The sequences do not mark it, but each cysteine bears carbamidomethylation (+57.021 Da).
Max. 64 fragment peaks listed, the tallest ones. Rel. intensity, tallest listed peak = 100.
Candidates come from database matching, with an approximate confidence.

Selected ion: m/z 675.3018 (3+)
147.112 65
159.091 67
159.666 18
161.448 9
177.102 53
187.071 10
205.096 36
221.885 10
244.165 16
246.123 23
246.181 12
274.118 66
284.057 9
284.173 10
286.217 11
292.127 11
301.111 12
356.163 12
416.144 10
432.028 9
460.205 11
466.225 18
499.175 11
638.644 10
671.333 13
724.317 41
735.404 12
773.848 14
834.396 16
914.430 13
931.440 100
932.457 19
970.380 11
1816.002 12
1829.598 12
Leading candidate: GFSWVGGGEDTPYSNWHK
Match probability: 99%
PTMs: none | Calculated mass: 2022.8860 Da | Matched intensity: 71% | Protein: Complement component C1q receptor (CD93, Q9NPY3) | Protein's organism: Homo sapiens | Precursor neutral mass: 2022.884 Da | Residues whose order the peaks leave open: G1-F2, G6-T11, S14-W16
Peak assignments: 931.440 = y7, 159.091 = Imm-W, 274.118 = b3-H2O, 147.112 = y1, 177.102 = a2, 724.317 = y13++, 205.096 = b2, 466.225 = y7++, 834.396 = y6, 773.848 = y14++, 671.333 = y5, 914.430 = y7-NH3, 301.111 = GGGE internal, 292.127 = b3, 460.205 = b4-H2O, 284.173 = y2, 187.071 = GE internal

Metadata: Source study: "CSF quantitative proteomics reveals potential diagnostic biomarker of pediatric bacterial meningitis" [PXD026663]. Sample: Homo sapiens. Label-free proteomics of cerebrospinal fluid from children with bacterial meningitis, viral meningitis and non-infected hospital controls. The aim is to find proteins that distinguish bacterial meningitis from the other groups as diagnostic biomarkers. Sample details: material: cerebrospinal fluid. The digestion used trypsin. Mass spectrometer used: Q Exactive. Fragment peaks have been charge-reduced to 1+ wherever their charge could be determined.